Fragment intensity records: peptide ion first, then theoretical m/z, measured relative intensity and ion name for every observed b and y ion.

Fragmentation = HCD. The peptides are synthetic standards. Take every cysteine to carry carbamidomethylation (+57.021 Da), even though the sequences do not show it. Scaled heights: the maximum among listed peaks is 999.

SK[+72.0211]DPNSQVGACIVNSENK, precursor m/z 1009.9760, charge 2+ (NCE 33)
147.1128 235 = y1
261.1557 417 = y2
288.1554 504 = b2
390.1983 124 = y3
403.1823 999 = b3
477.2303 517 = y4
591.2733 906 = y5
690.3417 616 = y6
829.3687 190 = b7
928.4371 230 = b8
1091.5150 196 = y10

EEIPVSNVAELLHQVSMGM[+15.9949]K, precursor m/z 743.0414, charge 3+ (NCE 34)
147.1128 151 = y1
259.0925 999 = b2
294.1482 56 = y2
351.1697 93 = y3
372.1765 54 = b3
467.2177 52 = y8²⁺
482.2101 70 = y4
568.2977 53 = b5
569.2422 124 = y5
668.3106 80 = y6
680.3416 110 = y12²⁺
786.8973 31 = y14²⁺
796.3692 117 = y7
830.4133 314 = y15²⁺
879.9475 100 = y16²⁺
928.4739 349 = y17²⁺
933.4281 202 = y8
1046.5122 145 = y9
1159.5962 62 = y10
1288.6388 74 = y11
1359.6759 163 = y12
1659.8193 41 = y15

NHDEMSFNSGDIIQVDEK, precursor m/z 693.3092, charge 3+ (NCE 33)
147.1128 295 = y1
184.0717 82 = b3²⁺
252.1091 395 = b2
276.1554 376 = y2
367.1360 167 = b3
391.1823 397 = y3
431.1634 32 = b7²⁺
490.2508 559 = y4
496.1786 449 = b4
531.7009 62 = b9²⁺
618.3093 562 = y5
627.2191 367 = b5
714.2512 458 = b6
731.3934 999 = y6
844.4775 181 = y7
861.3196 245 = b7
959.5044 131 = y8
975.3625 178 = b8
1016.5259 331 = y9
1103.5579 221 = y10
1217.6008 70 = y11
1234.4430 354 = b11